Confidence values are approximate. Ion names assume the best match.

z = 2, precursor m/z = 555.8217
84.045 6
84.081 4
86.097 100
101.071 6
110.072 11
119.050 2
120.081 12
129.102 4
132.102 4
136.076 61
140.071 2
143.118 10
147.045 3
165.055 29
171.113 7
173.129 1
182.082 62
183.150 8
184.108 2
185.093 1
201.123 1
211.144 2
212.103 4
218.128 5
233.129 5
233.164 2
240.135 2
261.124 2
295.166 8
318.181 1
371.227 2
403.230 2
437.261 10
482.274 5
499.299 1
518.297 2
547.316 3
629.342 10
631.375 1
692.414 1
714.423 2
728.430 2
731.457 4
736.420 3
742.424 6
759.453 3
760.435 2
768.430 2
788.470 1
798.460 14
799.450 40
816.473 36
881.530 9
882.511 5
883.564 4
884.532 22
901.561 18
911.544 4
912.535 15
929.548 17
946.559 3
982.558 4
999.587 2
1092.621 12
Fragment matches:
- 86.097: immonium L/I
- 182.082: y1
- 136.076: immonium Y
- 799.450: b7-NH3
- 816.473: b7
- 901.561: a8
- 929.548: b8
- 912.535: b8-NH3
- 798.460: b7-H2O
- 120.081: immonium F
- 143.118: internal LG-CO
- 629.342: b5-NH3
- 881.530: y7
- 295.166: y2
- 171.113: internal LG
- 101.071: a1
- 84.045: immonium Q-NH3
- 742.424: b6-NH3
- 482.274: b4-NH3
- 911.544: b8-H2O
- 212.103: b2-H2O
- 731.457: a6
- 759.453: b6
- 371.227: b6-H2O(2+)
- 318.181: internal FLG
- 499.299: b4
Possible identities:
1. QTLRFLGLY (confidence 99%)
Precursor error: +5.0 ppm
Matched intensity: 72%
Bonds covered: 5 of 8
Species: Homo sapiens

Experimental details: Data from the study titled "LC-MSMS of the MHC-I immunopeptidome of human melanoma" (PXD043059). The specimen is from Homo sapiens. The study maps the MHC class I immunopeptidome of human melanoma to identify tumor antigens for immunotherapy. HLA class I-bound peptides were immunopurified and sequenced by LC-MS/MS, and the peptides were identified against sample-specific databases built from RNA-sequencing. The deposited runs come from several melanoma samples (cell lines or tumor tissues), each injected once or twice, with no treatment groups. Digestion enzyme: none used. The peptides were measured on orbitrap.